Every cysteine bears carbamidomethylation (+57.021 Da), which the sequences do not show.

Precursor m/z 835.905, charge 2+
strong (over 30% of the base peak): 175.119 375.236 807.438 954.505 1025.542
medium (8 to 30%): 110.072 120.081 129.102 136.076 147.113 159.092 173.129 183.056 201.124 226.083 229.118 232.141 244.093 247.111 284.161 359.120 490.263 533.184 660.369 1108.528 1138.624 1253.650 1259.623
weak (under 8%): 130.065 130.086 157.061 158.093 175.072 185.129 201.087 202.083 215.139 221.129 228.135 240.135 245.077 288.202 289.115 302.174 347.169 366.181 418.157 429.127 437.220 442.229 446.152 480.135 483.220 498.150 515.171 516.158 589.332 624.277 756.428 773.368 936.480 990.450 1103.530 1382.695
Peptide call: SSNEDIAFFAVDSLR
Confidence: almost certain, 99%
Bonds covered: 13 of 14
Observed mass: 1669.795 Da
Stretches of unproven order: none
Annotation:
- imm F, 120.081
- b2-H2O, 157.061
- y1-NH3, 158.093
- SL-CO internal, 173.129
- b2, 175.072
- y1, 175.119
- IA internal, 185.129
- SL internal, 201.124
- SN internal, 202.083
- NE-H2O internal, 226.083
- DI internal, 229.118
- NE internal, 244.093
- ED internal, 245.077
- y2, 288.202
- b3, 289.115
- NED internal, 359.120
- AFF internal, 366.181
- y3, 375.236
- b4, 418.157
- AFFA internal, 437.220
- SNED internal, 446.152
- y4, 490.263
- b5-H2O, 515.171
- b5-NH3, 516.158
- b5, 533.184
- y5, 589.332
- y6, 660.369
- y7, 807.438
- y8, 954.505
- y9, 1025.542
- y10, 1138.624
- y11, 1253.650
- y12, 1382.695

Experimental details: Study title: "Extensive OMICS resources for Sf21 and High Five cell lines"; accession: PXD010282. Species in the dataset: Spodoptera frugiperda and Trichoplusia ni. Conditions of this sample: strain: Sf21; material: cells; extract: tryptic peptides, high pH reversed-phase prefractionated; method: MaxQuant Andromeda peak list, HCD FTMS. The digesting enzyme was trypsin. Note that fragments of known charge are reported as if singly charged.